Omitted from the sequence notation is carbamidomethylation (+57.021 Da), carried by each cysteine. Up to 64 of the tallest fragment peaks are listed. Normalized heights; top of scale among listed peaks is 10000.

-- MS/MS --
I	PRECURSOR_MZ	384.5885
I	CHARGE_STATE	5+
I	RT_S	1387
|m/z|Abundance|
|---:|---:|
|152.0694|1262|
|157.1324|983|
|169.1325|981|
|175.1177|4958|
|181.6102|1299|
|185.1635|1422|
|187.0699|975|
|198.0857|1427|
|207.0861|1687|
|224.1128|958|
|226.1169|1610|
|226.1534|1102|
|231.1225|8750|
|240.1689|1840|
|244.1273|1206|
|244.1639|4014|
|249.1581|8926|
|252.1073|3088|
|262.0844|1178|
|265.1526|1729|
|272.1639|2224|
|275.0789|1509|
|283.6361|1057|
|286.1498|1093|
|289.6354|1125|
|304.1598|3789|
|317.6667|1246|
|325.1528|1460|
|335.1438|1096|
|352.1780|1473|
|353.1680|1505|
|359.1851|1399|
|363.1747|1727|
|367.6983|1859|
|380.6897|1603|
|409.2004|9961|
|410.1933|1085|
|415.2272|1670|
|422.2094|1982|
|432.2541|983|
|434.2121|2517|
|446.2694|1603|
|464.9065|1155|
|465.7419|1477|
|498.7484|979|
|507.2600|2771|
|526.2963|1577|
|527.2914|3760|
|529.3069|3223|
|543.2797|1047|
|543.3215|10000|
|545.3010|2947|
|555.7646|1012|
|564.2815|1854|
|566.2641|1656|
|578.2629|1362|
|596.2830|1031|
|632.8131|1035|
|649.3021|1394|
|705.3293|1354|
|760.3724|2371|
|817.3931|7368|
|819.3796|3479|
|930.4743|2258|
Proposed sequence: YIADKHNM[+15.9949]LGGCPK[+14.0157]ER (confidence 85%)
Modified residues: oxidation on M8 and methylation on K14 | Molecular formula: C81H131N25O25S2 | Calculated mass: 1917.9189 Da | Mass error: -6.7 ppm | Bonds covered: 9 of 15 | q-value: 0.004 | Protein match: Glutathione S-transferase class-mu 26 kDa isozyme (P08515) | Species: Schistosoma japonicum | Neutral mass: 1917.906 Da | Order not shown by the fragments: Y1-H6, N7-M8
Interpreted peaks: 175.1177 = y1+ +R, 304.1598 = y2+ +E, 446.2694 = y3+ +K[+14.0157], 543.3215 = y4+ +P, 272.1639 = y4++, 352.1780 = y5++ +C, 760.3724 = y6+ +G, 380.6897 = y6++, 817.3931 = y7+ +G, 409.2004 = y7++, 930.4743 = y8+ +L, 465.7419 = y8++, 596.2830 = y10++ +NM[+15.9949], 286.1498 = y2-H2O+, 526.2963 = y4-NH3+, 564.2815 = y10-CH4SO++, 249.1581 = a2+, 187.0699 = AD internal, 224.1128 = HN-CO internal, 240.1689 = PK[+14.0157] internal, 244.1273 = DK internal, 252.1073 = HN internal, 262.0844 = NM[+15.9949] internal, 275.0789 = GGC internal

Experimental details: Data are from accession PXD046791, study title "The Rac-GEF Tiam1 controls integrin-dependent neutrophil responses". The sample is from Mus musculus. The sample: material: neutrophils; treatment: fMLP; bait GST-Rac1-G15A; extract: GST-Rac1-G15A pull-down, high-pH reversed-phase fractions. Protease for the digest: trypsin. Measured on Orbitrap Fusion Lumos (HCD).